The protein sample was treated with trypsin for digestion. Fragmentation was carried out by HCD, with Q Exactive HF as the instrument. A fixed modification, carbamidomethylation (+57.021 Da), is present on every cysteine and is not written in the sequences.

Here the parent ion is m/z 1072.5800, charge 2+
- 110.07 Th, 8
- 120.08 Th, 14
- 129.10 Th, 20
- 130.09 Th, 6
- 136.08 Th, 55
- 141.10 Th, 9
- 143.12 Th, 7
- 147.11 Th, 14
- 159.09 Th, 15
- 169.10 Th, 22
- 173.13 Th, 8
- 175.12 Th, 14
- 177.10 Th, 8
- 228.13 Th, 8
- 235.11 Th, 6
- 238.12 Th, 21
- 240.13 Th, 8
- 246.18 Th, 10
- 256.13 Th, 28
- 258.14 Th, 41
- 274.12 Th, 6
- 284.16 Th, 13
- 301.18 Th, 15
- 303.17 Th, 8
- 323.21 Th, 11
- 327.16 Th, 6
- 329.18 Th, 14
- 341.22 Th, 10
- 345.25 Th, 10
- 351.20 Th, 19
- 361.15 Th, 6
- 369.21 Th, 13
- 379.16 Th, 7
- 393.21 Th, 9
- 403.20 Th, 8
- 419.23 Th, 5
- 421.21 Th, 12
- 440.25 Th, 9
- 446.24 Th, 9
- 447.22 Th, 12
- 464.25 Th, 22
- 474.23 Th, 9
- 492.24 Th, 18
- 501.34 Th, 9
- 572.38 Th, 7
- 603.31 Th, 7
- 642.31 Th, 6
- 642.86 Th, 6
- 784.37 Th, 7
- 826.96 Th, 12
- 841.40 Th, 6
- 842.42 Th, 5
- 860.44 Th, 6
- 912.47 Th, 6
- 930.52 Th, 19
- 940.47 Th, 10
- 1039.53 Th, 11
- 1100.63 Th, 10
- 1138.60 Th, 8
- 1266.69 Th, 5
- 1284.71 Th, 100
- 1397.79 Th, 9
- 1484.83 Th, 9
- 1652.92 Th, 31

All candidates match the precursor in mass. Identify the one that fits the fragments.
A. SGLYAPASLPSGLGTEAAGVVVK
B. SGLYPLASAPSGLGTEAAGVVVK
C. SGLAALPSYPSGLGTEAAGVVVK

A, namely SGLYAPASLPSGLGTEAAGVVVK. Looking at matched b and y ions, we get 17 for A, 12 for B and 12 for C.

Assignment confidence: 99%
Annotated peaks:
y14 1284.71
Imm-Y 136.08
b3 258.14
y18 1652.92
PAS internal 256.13
AP internal 169.10
a5 464.25
PAS-H2O internal 238.12
y1-H2O 129.10
y10 930.52
b5 492.24
y1 147.11
GLGT internal 329.18
PASL internal 369.21
b4 421.21
y18(2+) 826.96
y3 345.25
y12 1100.63
y2 246.18
y5 501.34
y15 1397.79
AP-CO internal 141.10
y16 1484.83
a4 393.21
b5-H2O 474.23
b4-H2O 403.20
b3-H2O 240.13
GLG internal 228.13
y6 572.38
y14(2+) 642.86
b9 860.44
APAS internal 327.16
b7-H2O 642.31
y1-NH3 130.09
YA internal 235.11
b9-H2O 842.42
y14-H2O 1266.69